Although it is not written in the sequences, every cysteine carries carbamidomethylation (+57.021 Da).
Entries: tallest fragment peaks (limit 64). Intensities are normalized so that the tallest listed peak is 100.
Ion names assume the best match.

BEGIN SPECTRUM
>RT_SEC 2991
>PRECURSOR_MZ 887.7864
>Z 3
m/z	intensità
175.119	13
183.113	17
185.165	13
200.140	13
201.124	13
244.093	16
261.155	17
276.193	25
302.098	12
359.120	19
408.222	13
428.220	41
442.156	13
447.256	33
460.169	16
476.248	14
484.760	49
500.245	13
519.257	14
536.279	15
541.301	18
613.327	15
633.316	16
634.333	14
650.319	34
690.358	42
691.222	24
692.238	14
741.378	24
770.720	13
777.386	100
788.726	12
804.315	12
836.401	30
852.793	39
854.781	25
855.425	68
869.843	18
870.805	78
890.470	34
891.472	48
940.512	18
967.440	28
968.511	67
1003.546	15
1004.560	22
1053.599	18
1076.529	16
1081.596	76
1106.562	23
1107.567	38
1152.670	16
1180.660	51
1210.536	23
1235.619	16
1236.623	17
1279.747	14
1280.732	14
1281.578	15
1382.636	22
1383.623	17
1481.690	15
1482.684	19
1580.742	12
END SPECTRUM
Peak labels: 261.155 -> y2 +NK | 408.222 -> y3 +F | 536.279 -> y4 +Q | 650.319 -> y5 +N | 836.401 -> y6 +W | 967.440 -> y7 +M | 1210.536 -> y9 +NE | 1281.578 -> y10 +A | 1481.690 -> y12 +VT | 1580.742 -> y13 +V | 500.245 -> b4 | 613.327 -> b5 +I | 741.378 -> b6 +Q | 855.425 -> b7 +N | 428.220 -> b7^2 | 968.511 -> b8 +L | 484.760 -> b8^2 | 1081.596 -> b9 +L | 541.301 -> b9^2 | 1180.660 -> b10 +V | 1279.747 -> b11 +V | 519.257 -> y4-17 | 476.248 -> b8-17^2 | 940.512 -> a8 | 1053.599 -> a9 | 1152.670 -> a10 | 183.113 -> int(VT-18) | 201.124 -> int(VT) | 244.093 -> int(NE) | 1482.684 -> y12+i
Plausible peptides:
1) LRDDIQNLLVVTANEMWNQFNK	99%
Calculated monoisotopic mass: 2660.3381 Da; Explained intensity: 48%; Bond coverage: 16 of 21; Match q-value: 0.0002; From protein: Tektin (TEKT3, M3XW88); Order not shown by the fragments: L1-D4, N14-E15, N21-K22

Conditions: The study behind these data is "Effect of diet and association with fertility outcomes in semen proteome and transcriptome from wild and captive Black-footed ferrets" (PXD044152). Sample source (organism): Mustela nigripes. Semen from wild and captive black-footed ferrets kept on different diets (wild prairie dog diet, control horsemeat diet, vitamin E supplemented diet, carcass diet) was profiled by proteomics and transcriptomics to explore links between diet, captivity and fertility. For proteomics, semen from animals of the same diet group was pooled because protein amounts were small. Recorded for this sample: material: semen (pooled by diet group); method: C18 nanoLC 60 min, Orbitrap Exploris 480, data-dependent acquisition. Protease for the digest: trypsin.